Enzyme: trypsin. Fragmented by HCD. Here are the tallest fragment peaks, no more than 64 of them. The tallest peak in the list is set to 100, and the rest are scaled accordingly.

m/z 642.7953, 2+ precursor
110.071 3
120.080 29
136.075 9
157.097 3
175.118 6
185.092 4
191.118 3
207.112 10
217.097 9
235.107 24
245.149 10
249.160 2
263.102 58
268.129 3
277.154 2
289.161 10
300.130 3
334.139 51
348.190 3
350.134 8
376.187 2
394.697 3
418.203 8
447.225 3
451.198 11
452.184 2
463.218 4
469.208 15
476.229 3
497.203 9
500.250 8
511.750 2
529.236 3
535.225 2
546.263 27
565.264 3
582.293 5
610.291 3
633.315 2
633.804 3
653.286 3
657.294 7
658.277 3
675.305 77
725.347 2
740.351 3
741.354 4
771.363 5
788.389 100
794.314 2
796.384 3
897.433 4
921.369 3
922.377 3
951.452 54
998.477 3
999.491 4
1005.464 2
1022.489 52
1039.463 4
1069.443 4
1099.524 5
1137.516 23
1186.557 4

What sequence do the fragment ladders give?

In neutral form, the 2+ precursor at m/z 642.7953 has a mass of 1283.576 Da.

y ions read from the C-terminal end; the starting point is water plus a proton (19.018):
y1 175.118: +156.100 = R
y2 289.161: +114.043 = N
y3 418.203: +129.042 = E
y4 546.263: +128.060 = Q
y5 675.305: +129.042 = E
y6 788.389: +113.084 = L/I
y7 951.452: +163.063 = Y
y8 1022.489: +71.037 = A
y9 1137.516: +115.027 = D
Going from the last y ion to the whole peptide (MH+): 147.07 = F

The b ions, taken from the N-terminus, build up from a proton (1.007):
b2 263.102: +262.095 = a gap, perhaps D + F, or M + M
b3 334.139: +71.037 = A
b4 497.203: +163.064 = Y
b5 610.291: +113.088 = L/I

The peptide comes out as FDAYLEQENR, calculated mass 1283.578 Da. The masses do not tell L from I, so that choice is not read from the ladders.

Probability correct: 0.99
Fragment ions:
120.08: imm(F)
136.08: imm(Y)
175.12: y1
235.11: a2
249.16: internal YL-CO
263.10: b2
277.15: internal YL
289.16: y2
334.14: b3
348.19: internal AYL
350.13: internal DAY
394.70: y6++
418.20: y3
463.22: internal DAYL
469.21: a4
476.23: y7++
497.20: b4
511.75: y8++
529.24: y4-NH3
546.26: y4
582.29: a5
610.29: b5
657.29: y5-H2O
658.28: y5-NH3
675.31: y5
771.36: y6-NH3
788.39: y6
951.45: y7
1005.46: y8-NH3
1022.49: y8
1137.52: y9